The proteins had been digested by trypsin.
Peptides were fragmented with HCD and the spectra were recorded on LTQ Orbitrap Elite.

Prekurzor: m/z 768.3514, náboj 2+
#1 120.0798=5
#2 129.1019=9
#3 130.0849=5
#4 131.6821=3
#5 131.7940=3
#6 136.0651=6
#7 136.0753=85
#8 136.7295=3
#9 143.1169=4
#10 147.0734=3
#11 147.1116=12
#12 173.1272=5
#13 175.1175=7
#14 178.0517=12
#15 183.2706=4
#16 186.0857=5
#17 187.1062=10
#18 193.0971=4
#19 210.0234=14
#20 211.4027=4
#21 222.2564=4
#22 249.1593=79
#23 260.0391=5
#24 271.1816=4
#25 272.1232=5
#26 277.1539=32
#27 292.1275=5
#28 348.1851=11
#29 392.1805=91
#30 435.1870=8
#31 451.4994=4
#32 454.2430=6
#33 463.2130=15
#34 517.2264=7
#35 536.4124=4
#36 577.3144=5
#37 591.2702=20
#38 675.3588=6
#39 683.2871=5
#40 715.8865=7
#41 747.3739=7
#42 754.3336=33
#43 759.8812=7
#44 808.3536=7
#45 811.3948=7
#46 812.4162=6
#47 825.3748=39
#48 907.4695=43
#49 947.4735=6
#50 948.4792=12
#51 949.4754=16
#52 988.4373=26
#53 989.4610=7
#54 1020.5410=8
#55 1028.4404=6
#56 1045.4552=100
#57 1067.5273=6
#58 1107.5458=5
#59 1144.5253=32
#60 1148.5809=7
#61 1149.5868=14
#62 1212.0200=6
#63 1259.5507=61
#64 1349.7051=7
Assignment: YLDVGYAYQDNSK (confident)
Modifications: none
Molecular formula: C69H98N16O24
Theoretical neutral mass: 1534.6940 Da
Intensity explained: 67%
Assigned peaks: 1045.4552 y9+; 392.1805 b3+; 136.0753 immonium Y; 249.1593 a2+; 1259.5507 y11+; 825.3748 y7+; 754.3336 y6+; 1144.5253 y10+; 277.1539 b2+; 988.4373 y8+; 591.2702 y5+; 463.2130 y4+; 147.1116 y1+; 348.1851 y3+; 129.1019 y1-H2O+; 435.1870 int. DVGY; 272.1232 int. DVG; 130.0849 y1-NH3+; 292.1275 int. YQ